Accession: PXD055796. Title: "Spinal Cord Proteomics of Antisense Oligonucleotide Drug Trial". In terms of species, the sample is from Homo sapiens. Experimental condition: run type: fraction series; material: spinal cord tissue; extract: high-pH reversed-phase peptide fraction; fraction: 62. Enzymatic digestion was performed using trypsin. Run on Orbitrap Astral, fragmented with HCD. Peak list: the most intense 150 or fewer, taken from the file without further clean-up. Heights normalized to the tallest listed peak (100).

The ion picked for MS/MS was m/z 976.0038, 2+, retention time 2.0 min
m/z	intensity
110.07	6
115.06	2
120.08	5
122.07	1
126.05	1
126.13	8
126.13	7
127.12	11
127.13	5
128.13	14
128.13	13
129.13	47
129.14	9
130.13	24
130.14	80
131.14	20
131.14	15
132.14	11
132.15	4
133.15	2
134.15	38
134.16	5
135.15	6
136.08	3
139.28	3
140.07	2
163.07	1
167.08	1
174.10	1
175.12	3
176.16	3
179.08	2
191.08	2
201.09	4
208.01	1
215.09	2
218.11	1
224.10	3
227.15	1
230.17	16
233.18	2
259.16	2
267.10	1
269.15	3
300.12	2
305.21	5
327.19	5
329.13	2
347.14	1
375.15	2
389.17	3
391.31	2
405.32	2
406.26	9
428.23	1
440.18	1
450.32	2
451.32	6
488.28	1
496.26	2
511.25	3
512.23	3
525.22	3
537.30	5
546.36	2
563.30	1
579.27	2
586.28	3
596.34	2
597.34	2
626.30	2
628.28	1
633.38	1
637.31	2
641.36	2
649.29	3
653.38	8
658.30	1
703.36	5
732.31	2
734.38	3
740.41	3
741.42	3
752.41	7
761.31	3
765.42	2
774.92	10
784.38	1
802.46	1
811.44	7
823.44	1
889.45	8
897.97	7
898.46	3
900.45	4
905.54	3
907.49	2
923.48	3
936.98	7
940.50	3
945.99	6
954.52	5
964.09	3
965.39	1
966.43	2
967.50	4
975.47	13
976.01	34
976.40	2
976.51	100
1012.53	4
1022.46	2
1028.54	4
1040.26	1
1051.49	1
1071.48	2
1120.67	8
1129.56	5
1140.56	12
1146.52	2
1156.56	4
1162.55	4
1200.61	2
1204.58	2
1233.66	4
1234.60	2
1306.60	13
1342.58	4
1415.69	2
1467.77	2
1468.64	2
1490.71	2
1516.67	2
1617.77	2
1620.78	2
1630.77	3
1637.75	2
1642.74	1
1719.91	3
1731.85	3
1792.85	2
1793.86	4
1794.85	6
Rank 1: [+304.2071]-TMSQASTEASSDK[+304.2071] (near certain, 99%)
Mods: a TMTpro tag on the N-terminus and a TMTpro tag on K13
Elemental formula: C67[13C]14H137N17[15N]4O31S
Mass error: +3.6 ppm
Cleavages seen: 8 of 12
Source protein: Protein-arginine deiminase type-2 (PADI2, Q9Y2J8)
Location: 80-92
Protein's organism: Homo sapiens
Observed mass: 1949.993 Da
Termini: one end was not made by the enzyme
Residues whose order the peaks leave open: S3-A5, S6-T7, S11-D12
Fragment ions:
126.13,tag reporter
126.13,tag reporter
127.12,tag reporter
127.13,tag reporter
128.13,tag reporter
128.13,tag reporter
129.13,tag reporter
129.14,tag reporter
130.13,tag reporter
130.14,tag reporter
131.14,tag reporter
131.14,tag reporter
132.14,tag reporter
132.15,tag reporter
133.15,tag reporter
134.15,tag reporter
134.16,tag reporter
135.15,tag reporter
305.21,tag ion
406.26,b1
451.32,y1
537.30,b2
596.34,a3
653.38,y3
734.38,b4-H2O
740.41,y4
811.44,y5
823.44,b5
923.48,y6-NH3
940.50,y6
967.50,p-NH3(2+)
1140.56,b8